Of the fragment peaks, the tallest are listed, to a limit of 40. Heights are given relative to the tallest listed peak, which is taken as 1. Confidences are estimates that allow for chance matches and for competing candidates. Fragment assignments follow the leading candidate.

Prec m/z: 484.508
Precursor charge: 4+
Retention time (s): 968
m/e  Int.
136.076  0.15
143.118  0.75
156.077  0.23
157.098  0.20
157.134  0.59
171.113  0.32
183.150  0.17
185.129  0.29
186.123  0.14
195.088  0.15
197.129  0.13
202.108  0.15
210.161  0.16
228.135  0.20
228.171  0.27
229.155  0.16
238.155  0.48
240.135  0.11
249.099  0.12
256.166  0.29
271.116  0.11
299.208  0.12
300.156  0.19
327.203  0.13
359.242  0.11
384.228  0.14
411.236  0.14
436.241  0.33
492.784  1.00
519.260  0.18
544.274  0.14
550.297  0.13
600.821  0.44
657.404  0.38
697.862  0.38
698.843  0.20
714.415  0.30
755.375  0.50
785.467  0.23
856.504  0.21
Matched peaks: 714.42 is y6, 492.78 is y8²⁺ +NR, 550.30 is y9²⁺ +D, 600.82 is y10²⁺ +T, 697.86 is y12²⁺ +GH, 755.38 is y13²⁺ +D, 157.10 is b1 +[Formyl]-K, 256.17 is b2 +V, 327.20 is b3 +A, 238.16 is b2-H2O, 228.17 is a2, 299.21 is a3, 143.12 is internal VA-CO, 171.11 is internal VA, 195.09 is internal GH
Best candidate: [Formyl]-KVAVDGHTDNRPIRSEL (favoured); alternatively K[Formyl]VAVDGHTDNRPIRSEL (outside chance)
Localization is not certain.
Species: Nitrospira moscoviensis
Measured neutral mass: 1934.003 Da

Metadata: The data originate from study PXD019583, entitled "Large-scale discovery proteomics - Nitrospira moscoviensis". The origin of the sample is Nitrospira moscoviensis. Sample details: strain: M-1; genome: NZ_CP011801.1; material: cells; medium: NOB mineral salts medium with nitrite; setting: membrane bioreactor, steady state; extract: membrane protein fraction (DDM solubilised). Digestion: chymotrypsin. Tandem mass spectra were obtained on Q Exactive.